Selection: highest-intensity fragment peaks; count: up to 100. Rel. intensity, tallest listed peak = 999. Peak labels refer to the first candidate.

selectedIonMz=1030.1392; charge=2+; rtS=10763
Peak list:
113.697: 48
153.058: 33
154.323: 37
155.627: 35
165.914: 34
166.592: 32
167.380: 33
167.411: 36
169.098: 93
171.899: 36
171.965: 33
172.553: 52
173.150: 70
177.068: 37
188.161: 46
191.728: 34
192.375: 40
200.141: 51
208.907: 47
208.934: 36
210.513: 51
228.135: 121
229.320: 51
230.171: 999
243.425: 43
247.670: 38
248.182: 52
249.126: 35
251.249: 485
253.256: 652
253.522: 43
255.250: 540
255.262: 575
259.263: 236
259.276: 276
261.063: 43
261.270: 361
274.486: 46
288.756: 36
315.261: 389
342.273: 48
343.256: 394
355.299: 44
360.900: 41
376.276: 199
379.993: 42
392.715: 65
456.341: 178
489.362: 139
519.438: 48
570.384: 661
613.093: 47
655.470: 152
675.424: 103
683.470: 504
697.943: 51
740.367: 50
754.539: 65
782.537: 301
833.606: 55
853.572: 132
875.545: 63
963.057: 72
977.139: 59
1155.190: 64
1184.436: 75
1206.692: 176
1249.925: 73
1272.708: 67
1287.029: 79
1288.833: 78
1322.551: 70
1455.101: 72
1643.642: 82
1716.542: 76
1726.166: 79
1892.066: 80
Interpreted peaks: 230.171: cleaved tag, 315.261: a1, 343.256: b1, 376.276: y1, 456.341: b2, 489.362: y2, 570.384: b3, 655.470: a4, 675.424: y4, 683.470: b4, 754.539: a5, 782.537: b5, 853.572: b6, 875.545: y6, 1206.692: y9
Proposed sequence: (tmt)-IINLVAPAYSLGEIK(tmt) [99%]
Monoisotopic mass: 2058.2495 Da
Matched intensity: 42%
Backbone bonds with an ion: 10 of 14
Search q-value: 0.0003
Measured neutral mass: 2058.264 Da

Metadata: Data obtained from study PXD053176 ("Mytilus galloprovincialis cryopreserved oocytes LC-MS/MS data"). Biological source: Mytilus galloprovincialis. Recorded for this sample: material: oocytes; multiplexed conditions: seawater control, DMSO 1.5 M, ethylene glycol 1.5 M, each cryoprotectant with flash freezing or monitored slow freezing; fraction: 8. Cleaved with trypsin. The peptides were measured on LTQ Orbitrap Elite.